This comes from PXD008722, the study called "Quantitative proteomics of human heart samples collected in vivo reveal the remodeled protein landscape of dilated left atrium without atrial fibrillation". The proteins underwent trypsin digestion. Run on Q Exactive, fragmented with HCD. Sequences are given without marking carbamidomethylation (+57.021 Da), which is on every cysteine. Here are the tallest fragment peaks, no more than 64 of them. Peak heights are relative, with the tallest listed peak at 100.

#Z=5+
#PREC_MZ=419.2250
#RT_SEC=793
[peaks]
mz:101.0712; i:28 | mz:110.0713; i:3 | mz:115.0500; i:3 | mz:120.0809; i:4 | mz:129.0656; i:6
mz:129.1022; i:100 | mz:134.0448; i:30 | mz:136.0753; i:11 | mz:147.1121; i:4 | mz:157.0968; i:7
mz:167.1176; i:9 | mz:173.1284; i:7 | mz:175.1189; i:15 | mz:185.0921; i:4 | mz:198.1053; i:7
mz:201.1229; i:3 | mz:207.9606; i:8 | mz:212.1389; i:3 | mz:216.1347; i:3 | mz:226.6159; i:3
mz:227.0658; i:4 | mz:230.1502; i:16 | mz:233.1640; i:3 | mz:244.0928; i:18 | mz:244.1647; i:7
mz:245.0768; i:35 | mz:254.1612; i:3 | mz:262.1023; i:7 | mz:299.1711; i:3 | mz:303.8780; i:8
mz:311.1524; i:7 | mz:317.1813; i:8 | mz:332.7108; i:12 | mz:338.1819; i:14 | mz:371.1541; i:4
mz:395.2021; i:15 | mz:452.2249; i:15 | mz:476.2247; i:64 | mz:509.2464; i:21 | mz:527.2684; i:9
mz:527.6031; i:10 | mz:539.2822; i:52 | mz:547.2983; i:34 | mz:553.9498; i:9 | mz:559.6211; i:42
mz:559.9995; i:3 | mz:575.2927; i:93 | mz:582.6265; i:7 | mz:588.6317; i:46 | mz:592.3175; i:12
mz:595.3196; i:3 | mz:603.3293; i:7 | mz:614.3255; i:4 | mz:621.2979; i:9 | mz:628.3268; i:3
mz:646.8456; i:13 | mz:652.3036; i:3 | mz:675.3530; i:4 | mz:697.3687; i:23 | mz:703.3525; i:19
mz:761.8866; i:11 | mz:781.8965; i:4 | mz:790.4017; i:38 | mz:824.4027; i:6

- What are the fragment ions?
  y1 +R: 175.12
y2 +Y: 338.18
y3 +G: 395.20
y3++: 198.11
y4 +G: 452.22
y4++: 226.62
y5 +G: 509.25
y8 +PFA: 824.40
y10++ +PR: 539.28
y11++ +K: 603.33
y12++ +S: 646.85
y13++ +T: 697.37
y14++ +E: 761.89
y15++ +G: 790.40
y15+++: 527.27
y16+++ +P: 559.62
y17+++ +S: 588.63
b2 +VT: 201.12
a2: 173.13
internal TKS-H2O: 299.17
internal TKS: 317.18
internal SPGE: 371.15
Imm-F: 120.08
Imm-Y: 136.08
y15+++ 13C: 527.60

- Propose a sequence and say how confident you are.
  {"VTKSPGETSKPRPFAGGGYR": 0.99}